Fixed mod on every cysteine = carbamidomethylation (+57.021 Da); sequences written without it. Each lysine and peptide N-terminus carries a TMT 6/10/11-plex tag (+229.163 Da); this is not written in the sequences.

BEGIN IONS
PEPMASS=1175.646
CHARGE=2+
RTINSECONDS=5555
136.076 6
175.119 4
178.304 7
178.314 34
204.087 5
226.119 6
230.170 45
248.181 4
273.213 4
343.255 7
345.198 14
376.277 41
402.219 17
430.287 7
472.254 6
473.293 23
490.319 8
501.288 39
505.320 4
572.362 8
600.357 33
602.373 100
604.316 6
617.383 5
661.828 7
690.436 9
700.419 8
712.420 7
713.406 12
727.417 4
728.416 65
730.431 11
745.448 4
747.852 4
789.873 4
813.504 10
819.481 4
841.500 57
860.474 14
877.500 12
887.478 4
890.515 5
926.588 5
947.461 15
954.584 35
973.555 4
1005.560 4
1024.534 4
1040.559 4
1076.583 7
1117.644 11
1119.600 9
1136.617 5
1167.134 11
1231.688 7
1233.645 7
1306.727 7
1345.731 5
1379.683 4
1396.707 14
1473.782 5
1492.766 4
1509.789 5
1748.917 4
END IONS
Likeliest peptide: N[+0.9840]GVVQLIYNNQFQPEK - high, 99%
PTMs: deamidation on N1; Chemical formula: C101[13C]8H170N24[15N]2O31; Monoisotopic mass: 2349.2734 Da; Share of listed intensity explained: 78%; Backbone bonds with an ion: 15 of 15; Measured neutral mass: 2349.277 Da
Fragment ions:
136.076  Y immonium
226.119  int(QP)
230.170  cleaved tag
345.198  b1
376.277  y1
402.219  b2
473.293  a3
501.288  b3
505.320  y2
572.362  a4
600.357  b4
602.373  y3
700.419  a5
712.420  y4-H2O
713.406  y4-NH3
728.416  b5
730.431  y4
813.504  a6
841.500  b6
860.474  y5-NH3
877.500  y5
926.588  a7
954.584  b7
1005.560  y6
1117.644  b8
1119.600  y7
1167.134  precursor-NH3^2+
1231.688  b9
1233.645  y8
1345.731  b10
1379.683  y9-NH3
1396.707  y9
1473.782  b11
1492.766  y10-NH3
1509.789  y10
1748.917  b13

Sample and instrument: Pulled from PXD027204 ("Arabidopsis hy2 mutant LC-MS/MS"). Species of origin: Arabidopsis thaliana. Sample details: strain: Col-4; material: seedlings; genotype: wild type; medium: half-strength Murashige and Skoog, 1% sucrose, agar; fraction: 5. Proteolytic enzyme: trypsin. Fragmentation was carried out by HCD, with Orbitrap Fusion Lumos as the instrument.